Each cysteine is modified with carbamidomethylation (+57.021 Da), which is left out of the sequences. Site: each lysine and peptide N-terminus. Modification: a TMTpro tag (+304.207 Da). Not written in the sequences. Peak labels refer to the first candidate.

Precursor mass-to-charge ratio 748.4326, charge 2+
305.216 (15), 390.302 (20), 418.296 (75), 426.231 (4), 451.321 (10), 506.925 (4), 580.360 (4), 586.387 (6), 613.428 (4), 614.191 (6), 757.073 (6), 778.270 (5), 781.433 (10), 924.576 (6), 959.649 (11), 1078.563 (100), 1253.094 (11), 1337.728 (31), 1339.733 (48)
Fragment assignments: 451.321 [y1 +K], 580.360 [y2 +E], 781.433 [y4 +SN], 1078.563 [y7 +PAE], 418.296 [b1 +L], 586.387 [b3 +PA], 390.302 [a1]
Candidate: LPAESNEK [moderate, 80%]
Observed mass: 1494.851 Da

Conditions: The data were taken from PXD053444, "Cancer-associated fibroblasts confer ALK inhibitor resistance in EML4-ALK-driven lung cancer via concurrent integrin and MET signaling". Organism(s): Homo sapiens. Sample details: run type: fraction series; extract: whole proteome (no phospho-enrichment); tmt channels: vehicle (DMSO) or ALK inhibitor (AL1), monoculture or coculture with fibroblasts, 4 replicates each; fraction: 12. enzyme=trypsin. The experiment used Q Exactive as its mass spectrometer.